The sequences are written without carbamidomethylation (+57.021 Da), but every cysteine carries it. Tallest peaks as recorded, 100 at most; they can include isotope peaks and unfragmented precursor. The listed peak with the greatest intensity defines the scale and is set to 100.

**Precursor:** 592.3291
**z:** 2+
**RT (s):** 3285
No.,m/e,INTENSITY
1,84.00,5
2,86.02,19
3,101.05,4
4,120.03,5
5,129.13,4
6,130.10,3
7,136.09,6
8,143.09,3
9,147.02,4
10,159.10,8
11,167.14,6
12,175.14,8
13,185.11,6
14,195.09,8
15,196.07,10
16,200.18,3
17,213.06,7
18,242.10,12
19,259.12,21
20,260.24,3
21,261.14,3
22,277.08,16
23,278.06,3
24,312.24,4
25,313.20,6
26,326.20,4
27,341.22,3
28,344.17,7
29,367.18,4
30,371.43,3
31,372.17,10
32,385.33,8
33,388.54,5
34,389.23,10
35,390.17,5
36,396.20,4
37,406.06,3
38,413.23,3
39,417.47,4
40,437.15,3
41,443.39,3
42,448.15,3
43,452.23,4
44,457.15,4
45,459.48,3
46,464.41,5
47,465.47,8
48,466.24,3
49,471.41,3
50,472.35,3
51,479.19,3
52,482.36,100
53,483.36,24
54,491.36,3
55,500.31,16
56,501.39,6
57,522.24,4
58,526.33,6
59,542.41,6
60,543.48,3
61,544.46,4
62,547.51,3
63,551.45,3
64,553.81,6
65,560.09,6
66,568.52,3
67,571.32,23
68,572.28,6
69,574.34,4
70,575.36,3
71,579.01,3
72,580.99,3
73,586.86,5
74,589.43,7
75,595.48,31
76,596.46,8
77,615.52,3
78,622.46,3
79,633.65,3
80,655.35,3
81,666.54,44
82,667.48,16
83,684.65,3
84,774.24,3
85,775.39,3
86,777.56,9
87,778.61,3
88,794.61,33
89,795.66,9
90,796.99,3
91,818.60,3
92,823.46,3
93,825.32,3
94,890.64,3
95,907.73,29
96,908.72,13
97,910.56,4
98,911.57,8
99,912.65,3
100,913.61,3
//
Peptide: EM[+15.9949]LQALPPLR
Confidence: high, 99%
Other contenders: none
Elemental formula: C52H90N14O15S; Intensity explained: 58%; Cleavages seen: 7 of 9; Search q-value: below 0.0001; Protein match: Glucose-6-phosphate 1-dehydrogenase (TGME49_294200, A0A125YWK7); Protein positions: 241-250; Observed mass: 1182.644 Da
Annotated peaks: 482.36 is y4; 666.54 is y6; 794.61 is y7; 595.48 is y5; 907.73 is y8; 483.36 is y4 M+1; 571.32 is b5-18; 259.12 is b2-18; 86.02 is Imm-L/I; 500.31 is b4-18; 277.08 is b2; 667.48 is y6 M+1; 908.72 is y8 M+1; 372.17 is b3-18; 795.66 is y7 M+1; 777.56 is y7-17; 596.46 is y5 M+1; 465.47 is y4-17; 175.14 is y1; 385.33 is y3; 589.43 is b5; 778.61 is y7-17 M+1

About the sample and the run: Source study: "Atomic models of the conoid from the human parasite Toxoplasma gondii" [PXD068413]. Sample source (organism): Toxoplasma gondii. enzyme=trypsin. MS instrument: Orbitrap Eclipse. Low-resolution MS/MS; allow 0.5 m/z on fragment masses.